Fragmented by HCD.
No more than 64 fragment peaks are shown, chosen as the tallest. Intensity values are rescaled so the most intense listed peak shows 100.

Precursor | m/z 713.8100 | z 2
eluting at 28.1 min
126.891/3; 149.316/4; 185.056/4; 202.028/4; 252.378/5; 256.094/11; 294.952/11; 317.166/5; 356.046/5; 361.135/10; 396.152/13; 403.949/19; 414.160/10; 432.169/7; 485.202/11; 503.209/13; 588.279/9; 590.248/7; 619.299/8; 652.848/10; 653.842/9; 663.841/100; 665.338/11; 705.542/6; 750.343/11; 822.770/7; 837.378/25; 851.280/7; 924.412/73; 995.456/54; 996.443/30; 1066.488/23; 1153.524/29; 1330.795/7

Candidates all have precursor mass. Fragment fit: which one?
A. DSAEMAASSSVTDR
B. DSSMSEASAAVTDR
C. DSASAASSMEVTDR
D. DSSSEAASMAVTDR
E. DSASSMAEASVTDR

C (DSASAASSMEVTDR). The counts of b and y ions that match are 1 for A, 0 for B, 11 for C, 0 for D and 3 for E.

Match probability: 99%
Peak labels: b2-H2O (185.056); b3-H2O (256.094); b4 (361.135); b5-H2O (414.160); b5 (432.169); b6-H2O (485.202); b6 (503.209); b7 (590.248); y5 (619.299); y6 (750.343); y7 (837.378); y8 (924.412); y9 (995.456); y10 (1066.488); y11 (1153.524)